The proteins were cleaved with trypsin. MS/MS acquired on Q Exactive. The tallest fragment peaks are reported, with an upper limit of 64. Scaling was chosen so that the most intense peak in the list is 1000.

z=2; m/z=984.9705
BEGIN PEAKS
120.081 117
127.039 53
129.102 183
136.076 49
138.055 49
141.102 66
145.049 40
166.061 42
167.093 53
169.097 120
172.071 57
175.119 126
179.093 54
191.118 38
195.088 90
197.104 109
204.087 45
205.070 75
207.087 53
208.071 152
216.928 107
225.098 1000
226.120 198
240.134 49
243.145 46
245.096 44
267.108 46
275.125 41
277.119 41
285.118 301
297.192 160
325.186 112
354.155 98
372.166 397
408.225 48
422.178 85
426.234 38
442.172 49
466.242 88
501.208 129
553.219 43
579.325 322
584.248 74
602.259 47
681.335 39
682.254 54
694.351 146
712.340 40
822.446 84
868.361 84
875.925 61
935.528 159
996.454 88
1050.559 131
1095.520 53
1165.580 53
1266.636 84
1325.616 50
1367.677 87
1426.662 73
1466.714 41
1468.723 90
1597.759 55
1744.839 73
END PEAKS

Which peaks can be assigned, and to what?
y_1 +R 175.119 | y_3 +YQ 466.242 | y_4 +I 579.325 | y_5 +D 694.351 | y_6 +K 822.446 | y_7 +I 935.528 | y_8 +D 1050.559 | y_9 +D 1165.580 | y_10 +T 1266.636 | y_11 +T 1367.677 | y_12 +T 1468.723 | y_13 +E 1597.759 | y_14 +F 1744.839 | b_2 +SH 225.098 | b_3 +F 372.166 | b_4 +E 501.208 | b_5 +T 602.259 | b_2-H2O 207.087 | b_3-H2O 354.155 | b_5-H2O 584.248 | a_2 197.104 | internal FE 277.119 | F immonium 120.081 | Y immonium 136.076

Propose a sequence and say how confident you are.
SHFETTTDDIKDIYQR
Est. probability: 99%
Other contenders: none in contention

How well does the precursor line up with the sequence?
Compared with the calculated m/z (984.9685), the error amounts to +2.0 ppm.

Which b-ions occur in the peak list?
b2, b3, b4 and b5.

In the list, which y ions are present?
y1, y3, y4, y5, y6, y7, y8, y9, y10, y11, y12, y13 and y14.

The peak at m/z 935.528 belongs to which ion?
It is y_7 at m/z 935.528: the last 7 residues (IKDIYQR), charge 1+.